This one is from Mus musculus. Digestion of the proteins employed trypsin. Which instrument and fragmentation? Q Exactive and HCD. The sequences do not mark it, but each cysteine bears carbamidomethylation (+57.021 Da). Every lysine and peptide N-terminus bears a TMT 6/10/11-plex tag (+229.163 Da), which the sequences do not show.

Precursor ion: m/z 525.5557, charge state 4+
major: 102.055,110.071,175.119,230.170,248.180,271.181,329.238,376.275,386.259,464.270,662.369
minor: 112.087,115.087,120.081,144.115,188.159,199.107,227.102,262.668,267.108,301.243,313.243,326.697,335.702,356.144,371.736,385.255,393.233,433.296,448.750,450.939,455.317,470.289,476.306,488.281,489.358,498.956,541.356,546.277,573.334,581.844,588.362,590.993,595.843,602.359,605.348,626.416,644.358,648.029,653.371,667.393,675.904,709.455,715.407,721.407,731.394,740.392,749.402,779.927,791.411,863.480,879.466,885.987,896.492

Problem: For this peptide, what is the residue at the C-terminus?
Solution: R, arginine.

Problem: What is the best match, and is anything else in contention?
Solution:
- VFEGSPKPEEPLRR | 0.99

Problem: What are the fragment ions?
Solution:
m/z 102.055: imm E
m/z 112.087: imm R-NH3
m/z 120.081: imm F
m/z 175.119: y1
m/z 199.107: internal PE-CO
m/z 227.102: internal PE
m/z 230.170: whole tag
m/z 262.668: y4-NH3++
m/z 271.181: y4++
m/z 301.243: a1
m/z 326.697: y5-H2O++
m/z 329.238: b1
m/z 335.702: y5++
m/z 356.144: internal PEE
m/z 448.750: y7++
m/z 450.939: y9+++
m/z 455.317: internal PK
m/z 476.306: b2
m/z 498.956: y11+++
m/z 541.356: y4
m/z 590.993: y13+++
m/z 602.359: b7++
m/z 605.348: b3
m/z 644.358: b4-H2O
m/z 653.371: y5-NH3
m/z 662.369: b4
m/z 667.393: y9-NH3++
m/z 675.904: y9++
m/z 715.407: b9++
m/z 721.407: a5
m/z 731.394: b5-H2O
m/z 749.402: b5
m/z 779.927: b10++
m/z 879.466: y7-NH3
m/z 885.987: y13++
m/z 896.492: y7